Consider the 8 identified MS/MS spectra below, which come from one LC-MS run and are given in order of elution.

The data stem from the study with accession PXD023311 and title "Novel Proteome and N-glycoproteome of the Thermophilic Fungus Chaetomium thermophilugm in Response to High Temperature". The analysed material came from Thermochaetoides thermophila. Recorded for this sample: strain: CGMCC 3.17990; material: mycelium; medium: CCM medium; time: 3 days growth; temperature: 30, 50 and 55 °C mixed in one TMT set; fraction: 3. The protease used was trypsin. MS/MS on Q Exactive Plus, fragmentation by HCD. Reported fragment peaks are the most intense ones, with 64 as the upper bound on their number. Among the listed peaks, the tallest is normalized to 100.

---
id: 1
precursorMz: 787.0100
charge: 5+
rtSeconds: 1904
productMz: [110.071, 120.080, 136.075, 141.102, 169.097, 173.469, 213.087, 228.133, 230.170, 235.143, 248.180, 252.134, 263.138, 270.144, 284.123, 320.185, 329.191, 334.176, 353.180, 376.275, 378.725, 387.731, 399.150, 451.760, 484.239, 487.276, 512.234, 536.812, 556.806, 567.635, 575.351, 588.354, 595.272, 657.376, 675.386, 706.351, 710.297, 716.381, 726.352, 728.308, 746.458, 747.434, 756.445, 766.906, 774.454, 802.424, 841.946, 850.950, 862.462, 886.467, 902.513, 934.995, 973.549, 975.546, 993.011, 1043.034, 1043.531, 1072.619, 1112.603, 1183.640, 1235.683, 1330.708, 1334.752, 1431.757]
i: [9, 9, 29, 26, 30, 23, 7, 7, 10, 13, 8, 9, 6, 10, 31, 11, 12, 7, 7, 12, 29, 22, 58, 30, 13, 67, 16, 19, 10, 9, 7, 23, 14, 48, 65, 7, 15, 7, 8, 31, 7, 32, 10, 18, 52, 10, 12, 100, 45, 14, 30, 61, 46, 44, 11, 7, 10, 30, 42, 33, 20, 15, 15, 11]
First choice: (tmt)-GSITSVQAVYVPADDLTDPAPATTFAHLDATTVLSR as its M+1 isotope
P(correct): 99%
Formula: C171[13C]4H278N43[15N]O58; Theoretical neutral mass: 3929.0261 Da; Intensity explained: 77%; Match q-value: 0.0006; From protein: ATP synthase subunit beta (CTHT_0006240, G0RYC9); Species: Chaetomium thermophilum
Marked peaks: 110.071 = immonium H, 120.080 = immonium F, 136.075 = immonium Y, 141.102 = int. PA-CO, 169.097 = int. PA, 213.087 = int. DP, 228.133 = int. VQ, 230.170 = cleaved tag, 235.143 = int. VY-CO, 252.134 = int. PAT-H2O, 263.138 = int. VY, 270.144 = int. PAT, 284.123 = int. PAD, 334.176 = int. AVY, 399.150 = int. PADD, 512.234 = int. PADDL, 556.806 = y(10)^2+, 567.635 = y(16)^3+, 575.351 = y(5), 588.354 = b(4), 657.376 = b(5)-H2O, 675.386 = b(5), 716.381 = y(13)^2+, 746.458 = a(6), 747.434 = y(7), 756.445 = b(6)-H2O, 766.906 = y(14)^2+, 774.454 = b(6), 802.424 = y(15)^2+, 841.946 = y(16)-H2O^2+, 850.950 = y(16)^2+, 862.462 = y(8), 886.467 = y(17)^2+, 902.513 = b(7), 934.995 = y(18)^2+, 973.549 = b(8), 975.546 = y(9), 1043.034 = y(20)^2+, 1043.531 = y(20)^2+ isotope, 1072.619 = b(9), 1112.603 = y(10), 1183.640 = y(11), 1235.683 = b(10), 1330.708 = y(12), 1334.752 = b(11), 1431.757 = y(13)

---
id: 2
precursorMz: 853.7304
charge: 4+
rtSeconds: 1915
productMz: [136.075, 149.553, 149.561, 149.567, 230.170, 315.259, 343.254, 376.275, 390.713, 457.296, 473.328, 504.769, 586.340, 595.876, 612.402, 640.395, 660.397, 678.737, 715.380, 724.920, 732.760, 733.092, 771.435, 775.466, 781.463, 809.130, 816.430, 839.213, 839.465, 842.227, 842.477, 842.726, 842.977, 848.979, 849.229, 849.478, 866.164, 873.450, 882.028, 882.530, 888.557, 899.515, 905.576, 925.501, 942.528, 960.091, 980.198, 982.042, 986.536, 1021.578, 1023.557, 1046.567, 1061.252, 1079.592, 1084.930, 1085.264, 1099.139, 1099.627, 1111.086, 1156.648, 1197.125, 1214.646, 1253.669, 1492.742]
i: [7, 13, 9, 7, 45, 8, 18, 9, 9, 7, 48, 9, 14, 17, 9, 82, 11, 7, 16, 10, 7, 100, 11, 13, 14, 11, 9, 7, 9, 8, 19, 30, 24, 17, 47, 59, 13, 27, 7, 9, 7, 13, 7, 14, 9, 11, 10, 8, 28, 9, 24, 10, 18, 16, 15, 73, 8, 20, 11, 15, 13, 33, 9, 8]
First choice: (tmt)-LNEETGLIDYDK(tmt)LEETALLYRPK(tmt) as its M+1 isotope
P(correct): 99%
Formula: C146[13C]12H255N32[15N]3O47; Theoretical neutral mass: 3409.8953 Da; Intensity explained: 74%; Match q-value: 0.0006; From protein: Serine hydroxymethyltransferase (CTHT_0047070, G0S9T2); Species: Chaetomium thermophilum
Marked peaks: 136.075 = immonium Y, 230.170 = cleaved tag, 315.259 = a(1), 343.254 = b(1), 376.275 = y(1), 457.296 = b(2), 473.328 = y(2), 586.340 = b(3), 595.876 = y(8)^2+, 612.402 = y(3)-NH3, 640.395 = y(12)^3+, 660.397 = y(9)^2+, 678.737 = y(13)^3+, 715.380 = b(4), 724.920 = y(10)^2+, 733.092 = y(14)^3+, 771.435 = y(15)^3+, 775.466 = y(4)-NH3, 781.463 = y(11)^2+, 809.130 = y(16)^3+, 816.430 = b(5), 848.979 = precursor-H2O^4+, 849.229 = precursor-NH3^4+, 849.478 = precursor-NH3^4+ isotope, 873.450 = b(6), 888.557 = y(5)-NH3, 899.515 = y(19)^3+, 905.576 = y(5), 925.501 = b(12)^2+, 942.528 = y(20)^3+, 960.091 = y(12)^2+, 980.198 = b(21)^3+, 982.042 = b(13)^2+, 986.536 = b(7), 1023.557 = y(22)^3+, 1046.567 = b(14)^2+, 1099.139 = y(14)^2+, 1099.627 = b(8), 1111.086 = b(15)^2+, 1156.648 = y(15)^2+, 1197.125 = b(17)^2+, 1214.646 = b(9), 1253.669 = b(18)^2+, 1492.742 = b(11)

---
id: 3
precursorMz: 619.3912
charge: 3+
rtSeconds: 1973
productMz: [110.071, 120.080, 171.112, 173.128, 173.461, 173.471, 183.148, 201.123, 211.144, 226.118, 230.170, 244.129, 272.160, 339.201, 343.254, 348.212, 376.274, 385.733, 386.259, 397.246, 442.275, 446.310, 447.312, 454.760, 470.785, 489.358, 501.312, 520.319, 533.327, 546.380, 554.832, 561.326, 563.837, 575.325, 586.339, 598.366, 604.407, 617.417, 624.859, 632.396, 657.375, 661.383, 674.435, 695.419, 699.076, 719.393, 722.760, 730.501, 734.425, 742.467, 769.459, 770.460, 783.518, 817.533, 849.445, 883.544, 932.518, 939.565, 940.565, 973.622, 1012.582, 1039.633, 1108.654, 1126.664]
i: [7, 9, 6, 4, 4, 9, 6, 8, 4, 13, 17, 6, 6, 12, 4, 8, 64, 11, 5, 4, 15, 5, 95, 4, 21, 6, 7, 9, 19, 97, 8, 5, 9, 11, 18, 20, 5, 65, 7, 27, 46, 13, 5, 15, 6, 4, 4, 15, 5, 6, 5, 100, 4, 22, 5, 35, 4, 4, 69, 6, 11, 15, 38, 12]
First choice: (tmt)-LGAN(deam)AILGVSLAVAK(tmt)
P(correct): 95%
Formula: C79[13C]8H152N18[15N]2O23; Theoretical neutral mass: 1855.1548 Da; Intensity explained: 69%; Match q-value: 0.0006; From protein: Enolase (CTHT_0067300, G0SGR6); Species: Chaetomium thermophilum
Marked peaks: 171.112 = int. LG, 173.128 = int. SL-CO, 201.123 = int. SL, 226.118 = int. GVS-H2O, 230.170 = cleaved tag, 244.129 = int. GVS, 272.160 = int. SLA, 343.254 = b(1), 376.274 = y(1), 447.312 = y(2), 546.380 = y(3), 586.339 = b(4), 617.417 = y(4), 657.375 = b(5), 730.501 = y(5), 742.467 = a(6), 770.460 = b(6), 817.533 = y(6), 883.544 = b(7), 940.565 = b(8), 973.622 = y(8), 1039.633 = b(9), 1108.654 = b(10)-H2O, 1126.664 = b(10)

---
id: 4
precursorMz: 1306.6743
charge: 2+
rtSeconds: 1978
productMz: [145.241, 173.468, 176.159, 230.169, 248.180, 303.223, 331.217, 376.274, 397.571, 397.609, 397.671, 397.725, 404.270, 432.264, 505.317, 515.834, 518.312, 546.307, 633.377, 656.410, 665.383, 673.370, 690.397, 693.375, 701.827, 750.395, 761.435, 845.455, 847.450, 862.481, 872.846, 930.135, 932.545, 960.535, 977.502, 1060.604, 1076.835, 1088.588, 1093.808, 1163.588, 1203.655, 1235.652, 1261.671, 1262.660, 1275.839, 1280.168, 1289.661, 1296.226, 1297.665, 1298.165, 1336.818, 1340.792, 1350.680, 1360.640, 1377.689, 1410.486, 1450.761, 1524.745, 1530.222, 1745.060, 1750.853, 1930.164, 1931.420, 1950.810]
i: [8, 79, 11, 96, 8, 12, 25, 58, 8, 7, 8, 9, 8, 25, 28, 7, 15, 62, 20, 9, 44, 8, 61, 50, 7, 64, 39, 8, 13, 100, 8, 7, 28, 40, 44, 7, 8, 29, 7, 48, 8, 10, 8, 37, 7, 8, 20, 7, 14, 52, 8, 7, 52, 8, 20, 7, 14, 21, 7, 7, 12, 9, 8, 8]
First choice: (tmt)-TTNFGPIQFDVWDTAGQEK(tmt)
P(correct): 99%
Formula: C113[13C]8H180N26[15N]2O36; Theoretical neutral mass: 2611.3324 Da; Intensity explained: 76%; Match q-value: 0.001; From protein: GTP-binding nuclear protein (CTHT_0053970, G0SBL1); Species: Chaetomium thermophilum
Marked peaks: 230.169 = cleaved tag, 303.223 = a(1), 331.217 = b(1), 376.274 = y(1), 404.270 = a(2), 432.264 = b(2), 505.317 = y(2), 518.312 = a(3), 546.307 = b(3), 633.377 = y(3), 665.383 = a(4), 673.370 = y(4)-NH3, 690.397 = y(4), 693.375 = b(4), 750.395 = b(5), 761.435 = y(5), 845.455 = y(6)-NH3, 847.450 = b(6), 862.481 = y(6), 960.535 = b(7), 977.502 = y(7), 1088.588 = b(8), 1163.588 = y(8), 1235.652 = b(9), 1262.660 = y(9), 1297.665 = precursor-H2O^2+, 1298.165 = precursor-NH3^2+, 1350.680 = b(10), 1360.640 = y(10)-NH3, 1377.689 = y(10), 1524.745 = y(11), 1750.853 = b(13)

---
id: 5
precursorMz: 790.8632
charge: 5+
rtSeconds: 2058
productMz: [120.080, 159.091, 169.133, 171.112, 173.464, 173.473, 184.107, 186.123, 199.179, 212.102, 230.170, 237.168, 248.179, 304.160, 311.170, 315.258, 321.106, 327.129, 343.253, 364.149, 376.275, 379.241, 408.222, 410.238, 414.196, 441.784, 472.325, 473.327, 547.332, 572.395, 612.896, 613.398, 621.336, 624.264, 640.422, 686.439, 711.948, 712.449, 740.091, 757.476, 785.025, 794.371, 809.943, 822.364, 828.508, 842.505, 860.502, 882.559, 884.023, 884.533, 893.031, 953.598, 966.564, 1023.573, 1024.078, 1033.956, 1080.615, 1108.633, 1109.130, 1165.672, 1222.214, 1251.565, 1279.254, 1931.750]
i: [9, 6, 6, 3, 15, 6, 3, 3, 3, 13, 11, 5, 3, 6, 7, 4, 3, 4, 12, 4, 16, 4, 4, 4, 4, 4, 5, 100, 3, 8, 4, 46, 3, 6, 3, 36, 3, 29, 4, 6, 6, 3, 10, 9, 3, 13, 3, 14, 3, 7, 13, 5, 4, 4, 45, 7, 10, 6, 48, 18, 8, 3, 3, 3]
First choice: (tmt)-LPVTVEK(tmt)PTPYTFDLGLLLANDPNPVNVPK(tmt) as its M+1 isotope
P(correct): 85%
Formula: C176[13C]12H301N38[15N]3O50; Theoretical neutral mass: 3948.2585 Da; Intensity explained: 78%; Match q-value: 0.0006; From protein: Ribosome biogenesis regulatory protein homolog (HT_0057260, G0SCH6); Species: Chaetomium thermophilum
Marked peaks: 120.080 = immonium F, 171.112 = int. LG, 184.107 = int. PN-CO, 212.102 = int. PN, 230.170 = cleaved tag, 237.168 = y(2)^2+, 311.170 = int. NPV, 315.258 = a(1), 327.129 = int. NDP, 343.253 = b(1), 364.149 = int. TFD, 376.275 = y(1), 408.222 = int. PNPV, 410.238 = int. PVNV, 414.196 = int. LAND, 441.784 = y(6)^2+, 473.327 = y(2), 547.332 = y(8)^2+, 572.395 = y(3), 613.398 = b(7)^2+, 621.336 = int. PNPVNV, 624.264 = int. PYTFD, 640.422 = b(4), 686.439 = y(4), 712.449 = b(9)^2+, 842.505 = b(11)^2+, 882.559 = y(6), 884.023 = b(12)-H2O^2+, 893.031 = b(12)^2+, 966.564 = b(13)^2+, 1024.078 = b(14)^2+, 1080.615 = b(15)^2+, 1109.130 = b(16)^2+, 1165.672 = b(17)^2+, 1222.214 = b(18)^2+

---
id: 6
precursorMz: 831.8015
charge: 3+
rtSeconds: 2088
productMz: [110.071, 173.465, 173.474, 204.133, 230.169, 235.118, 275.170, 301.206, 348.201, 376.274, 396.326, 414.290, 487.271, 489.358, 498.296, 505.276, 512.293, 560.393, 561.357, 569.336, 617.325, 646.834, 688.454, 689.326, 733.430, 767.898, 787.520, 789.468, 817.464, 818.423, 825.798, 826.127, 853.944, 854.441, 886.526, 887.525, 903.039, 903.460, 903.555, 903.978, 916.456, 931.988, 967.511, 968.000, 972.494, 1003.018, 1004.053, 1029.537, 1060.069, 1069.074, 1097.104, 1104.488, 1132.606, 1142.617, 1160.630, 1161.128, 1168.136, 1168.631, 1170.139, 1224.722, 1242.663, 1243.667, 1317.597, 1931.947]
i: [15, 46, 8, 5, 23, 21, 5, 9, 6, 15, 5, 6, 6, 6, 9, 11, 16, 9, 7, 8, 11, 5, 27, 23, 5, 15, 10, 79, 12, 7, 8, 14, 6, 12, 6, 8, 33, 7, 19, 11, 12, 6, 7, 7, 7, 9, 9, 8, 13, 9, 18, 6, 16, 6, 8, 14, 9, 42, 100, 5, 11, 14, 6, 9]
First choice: (tmt)-AGESDINILQLETAVGAAIK(tmt) plus a sodium ion in place of a proton (+21.982 Da), site not determined
P(correct): 90%
From protein: UTP--glucose-1-phosphate uridylyltransferase (CTHT_0053750, G0SBJ0); Species: Chaetomium thermophilum
Marked peaks: 230.169 = cleaved tag, 301.206 = b(1), 376.274 = y(1), 487.271 = b(3), 489.358 = y(2), 560.393 = y(3), 688.454 = y(5), 689.326 = b(5), 787.520 = y(6), 789.468 = y(13)^2+, 825.798 = precursor-H2O^3+, 826.127 = precursor-NH3^3+, 903.039 = y(15)^2+, 916.456 = b(7), 1004.053 = y(17)^2+, 1029.537 = b(8), 1060.069 = y(18)-NH3^2+, 1097.104 = y(19)^2+, 1142.617 = b(9)

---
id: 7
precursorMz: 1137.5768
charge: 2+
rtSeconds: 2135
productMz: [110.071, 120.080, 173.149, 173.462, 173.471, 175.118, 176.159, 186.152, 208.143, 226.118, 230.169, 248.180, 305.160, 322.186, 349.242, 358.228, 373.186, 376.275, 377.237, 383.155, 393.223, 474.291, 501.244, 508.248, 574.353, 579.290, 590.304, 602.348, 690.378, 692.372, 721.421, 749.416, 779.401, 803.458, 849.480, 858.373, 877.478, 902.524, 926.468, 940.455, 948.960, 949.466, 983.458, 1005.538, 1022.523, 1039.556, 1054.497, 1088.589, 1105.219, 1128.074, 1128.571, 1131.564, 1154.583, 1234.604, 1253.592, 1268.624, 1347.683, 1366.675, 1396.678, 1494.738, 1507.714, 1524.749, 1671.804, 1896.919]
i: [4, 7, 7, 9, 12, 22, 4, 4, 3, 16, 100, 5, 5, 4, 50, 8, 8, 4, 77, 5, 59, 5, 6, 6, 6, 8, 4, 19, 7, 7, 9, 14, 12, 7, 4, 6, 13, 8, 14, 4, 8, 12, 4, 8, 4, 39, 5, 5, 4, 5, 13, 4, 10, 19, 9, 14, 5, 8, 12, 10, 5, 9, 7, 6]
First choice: (tmt)-FPQFQQNDLFSLADAFR as its M+1 isotope
P(correct): 99%
Formula: C103[13C]4H154N25[15N]O29; Theoretical neutral mass: 2272.1480 Da; Intensity explained: 83%; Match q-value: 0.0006; From protein: Fimbrin (CTHT_0045270, G0S9B9); Species: Chaetomium thermophilum
Marked peaks: 120.080 = immonium F, 175.118 = y(1), 226.118 = int. PQ, 230.169 = cleaved tag, 305.160 = y(2)-NH3, 322.186 = y(2), 349.242 = a(1), 373.186 = int. PQF, 377.237 = b(1), 393.223 = y(3), 474.291 = b(2), 501.244 = int. PQFQ, 508.248 = y(4), 574.353 = a(3), 579.290 = y(5), 602.348 = b(3), 692.372 = y(6), 721.421 = a(4), 749.416 = b(4), 779.401 = y(7), 849.480 = a(5), 877.478 = b(5), 926.468 = y(8), 940.455 = y(16)-NH3^2+, 948.960 = y(16)^2+, 949.466 = y(16)^2+ isotope, 1005.538 = b(6), 1022.523 = y(9)-NH3, 1039.556 = y(9), 1128.074 = precursor-H2O^2+, 1128.571 = precursor-NH3^2+, 1154.583 = y(10), 1234.604 = b(8), 1268.624 = y(11), 1347.683 = b(9), 1396.678 = y(12), 1494.738 = b(10), 1507.714 = y(13)-NH3, 1524.749 = y(13), 1671.804 = y(14), 1896.919 = y(16)

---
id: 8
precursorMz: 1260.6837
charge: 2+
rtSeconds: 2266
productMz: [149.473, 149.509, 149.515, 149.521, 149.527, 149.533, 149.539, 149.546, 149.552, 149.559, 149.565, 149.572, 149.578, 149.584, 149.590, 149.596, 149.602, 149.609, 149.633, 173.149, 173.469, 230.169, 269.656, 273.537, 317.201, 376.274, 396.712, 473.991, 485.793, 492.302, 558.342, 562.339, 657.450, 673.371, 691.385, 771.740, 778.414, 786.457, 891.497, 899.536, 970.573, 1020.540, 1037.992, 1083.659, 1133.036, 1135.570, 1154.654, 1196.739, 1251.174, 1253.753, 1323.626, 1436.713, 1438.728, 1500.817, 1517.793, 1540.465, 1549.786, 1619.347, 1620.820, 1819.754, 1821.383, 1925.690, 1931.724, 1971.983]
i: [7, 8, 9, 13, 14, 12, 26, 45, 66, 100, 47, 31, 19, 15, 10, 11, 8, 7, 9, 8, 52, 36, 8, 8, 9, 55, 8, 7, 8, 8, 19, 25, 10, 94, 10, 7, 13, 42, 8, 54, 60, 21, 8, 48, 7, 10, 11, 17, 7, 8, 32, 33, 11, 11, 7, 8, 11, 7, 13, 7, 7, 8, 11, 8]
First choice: (tmt)-SLQDIIAILGMDELSEADK(tmt) as its M+1 isotope
P(correct): 99%
Formula: C104[13C]8H189N23[15N]2O37S; Theoretical neutral mass: 2518.3606 Da; Intensity explained: 47%; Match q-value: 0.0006; From protein: ATP synthase subunit beta (CTHT_0006240, G0RYC9); Species: Chaetomium thermophilum
Marked peaks: 230.169 = cleaved tag, 317.201 = b(1), 376.274 = y(1), 558.342 = b(3), 562.339 = y(3), 673.371 = b(4), 691.385 = y(4), 778.414 = y(5), 786.457 = b(5), 891.497 = y(6), 899.536 = b(6), 970.573 = b(7), 1020.540 = y(7), 1083.659 = b(8), 1135.570 = y(8), 1196.739 = b(9), 1251.174 = precursor-H2O^2+, 1253.753 = b(10), 1323.626 = y(10), 1436.713 = y(11), 1549.786 = y(12), 1620.820 = y(13)